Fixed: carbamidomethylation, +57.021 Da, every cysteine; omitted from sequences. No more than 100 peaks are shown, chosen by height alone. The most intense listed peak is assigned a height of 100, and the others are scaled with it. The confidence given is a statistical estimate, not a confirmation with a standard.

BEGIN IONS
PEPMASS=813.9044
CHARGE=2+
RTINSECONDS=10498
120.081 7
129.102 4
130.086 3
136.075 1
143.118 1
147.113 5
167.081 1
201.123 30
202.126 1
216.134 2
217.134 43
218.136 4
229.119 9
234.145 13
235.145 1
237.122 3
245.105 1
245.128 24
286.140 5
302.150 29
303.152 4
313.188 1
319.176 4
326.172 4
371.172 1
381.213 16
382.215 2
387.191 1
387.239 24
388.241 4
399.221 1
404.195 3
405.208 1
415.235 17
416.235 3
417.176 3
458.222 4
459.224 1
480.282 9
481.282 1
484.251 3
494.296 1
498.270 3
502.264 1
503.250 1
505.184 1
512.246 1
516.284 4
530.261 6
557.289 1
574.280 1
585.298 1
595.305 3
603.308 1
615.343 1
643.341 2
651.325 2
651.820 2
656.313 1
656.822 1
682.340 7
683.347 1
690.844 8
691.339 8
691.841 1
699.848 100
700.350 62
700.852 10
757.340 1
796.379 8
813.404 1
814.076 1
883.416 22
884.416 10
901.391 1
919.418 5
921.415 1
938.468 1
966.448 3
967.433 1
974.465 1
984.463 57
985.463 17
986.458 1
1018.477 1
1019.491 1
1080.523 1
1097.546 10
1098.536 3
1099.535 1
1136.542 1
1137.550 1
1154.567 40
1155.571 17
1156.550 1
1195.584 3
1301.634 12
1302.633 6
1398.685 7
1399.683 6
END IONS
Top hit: DIPFGITSNSDVFSK 99%
Mods: none
Elemental formula: C73H111N17O25
Mass error: +0.3 ppm
Bond coverage: 13 of 14
Ion assignments: 120.081 is Imm-F; 129.102 is y1-H2O; 130.086 is y1-NH3; 147.113 is y1; 201.123 is a2; 202.126 is a2 13C; 216.134 is y2-H2O; 217.134 is PF-CO internal; 218.136 is PF-CO internal 13C; 229.119 is b2; 234.145 is y2; 245.128 is PF internal; 302.150 is PFG internal; 303.152 is PFG internal 13C; 326.172 is b3; 381.213 is y3; 382.215 is y3 13C; 415.235 is IPFG internal; 416.235 is IPFG internal 13C; 480.282 is y4; 481.282 is y4 13C; 502.264 is a5; 512.246 is b5-H2O; 516.284 is PFGIT internal; 530.261 is b5; 595.305 is y5; 643.341 is b6; 651.325 is y12^2; 682.340 is y6; 683.347 is y6 13C; 690.844 is y13-H2O^2; 699.848 is y13^2; 700.350 is y13^2 13C; 700.852 is y13^2 13C2; 796.379 is y7; 883.416 is y8; 884.416 is y8 13C; 966.448 is y9-H2O; 967.433 is y9-NH3; 984.463 is y9; 985.463 is y9 13C; 986.458 is y9 13C2; 1080.523 is y10-NH3; 1097.546 is y10; 1154.567 is y11; 1155.571 is y11 13C; 1301.634 is y12; 1302.633 is y12 13C; 1398.685 is y13; 1399.683 is y13 13C

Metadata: The sample material stems from Homo sapiens. Experimental condition: material: colorectal tissue, microdissected cells (FFPE); clinical group: adenoma. The spectra were recorded with HCD fragmentation.